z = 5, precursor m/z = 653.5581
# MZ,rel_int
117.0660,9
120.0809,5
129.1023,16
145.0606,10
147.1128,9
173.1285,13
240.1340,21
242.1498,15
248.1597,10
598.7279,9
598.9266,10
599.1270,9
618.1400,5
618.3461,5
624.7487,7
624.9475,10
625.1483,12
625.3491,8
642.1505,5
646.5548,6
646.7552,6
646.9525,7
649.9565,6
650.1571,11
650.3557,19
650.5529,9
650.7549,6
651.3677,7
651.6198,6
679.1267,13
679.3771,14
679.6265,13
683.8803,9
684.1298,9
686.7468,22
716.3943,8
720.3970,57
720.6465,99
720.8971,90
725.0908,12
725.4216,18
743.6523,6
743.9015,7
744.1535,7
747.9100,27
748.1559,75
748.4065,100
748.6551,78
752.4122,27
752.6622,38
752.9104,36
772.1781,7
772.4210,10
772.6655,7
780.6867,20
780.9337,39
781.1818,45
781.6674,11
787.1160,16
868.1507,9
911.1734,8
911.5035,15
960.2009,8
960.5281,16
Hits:
#1 GSLQFEDKWDFMRPIVLKLLRQESVTK: probable
Mods: none | Error: +0.1 ppm | Explained intensity: 24% | Backbone bonds with an ion: 10 of 26 | Protein match: Cullin-5 (CUL5, Q93034) | Taxon: Homo sapiens | Observed mass: 3262.754 Da | Stretches of unproven order: L3-Q4, D7-K8, F11-V25
What each peak is: 686.7468 y17(3+), 240.1340 b3-H2O, 650.3557 p-NH3(5+)+i, 725.4216 y18(3+)+i, 960.5281 y23(3+)+i, 129.1023 y1-H2O, 787.1160 y19(3+), 911.5035 y22(3+)+i, 625.1483 y25(5+)+2i, 725.0908 y18(3+), 650.1571 p-NH3(5+), 624.9475 y25(5+)+i, 145.0606 b2, 248.1597 y2, 868.1507 y21(3+), 650.5529 p-NH3(5+)+2i, 117.0660 a2, 147.1128 y1, 960.2009 y23(3+), 911.1734 y22(3+), 625.3491 y25(5+)+3i, 624.7487 y25(5+), 650.7549 p-NH3(5+)+3i, 649.9565 p-H2O(5+), 642.1505 y26(5+), 120.0809 imm(F)

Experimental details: The material is from Homo sapiens. Proteins were digested with trypsin. Acquired with HCD fragmentation.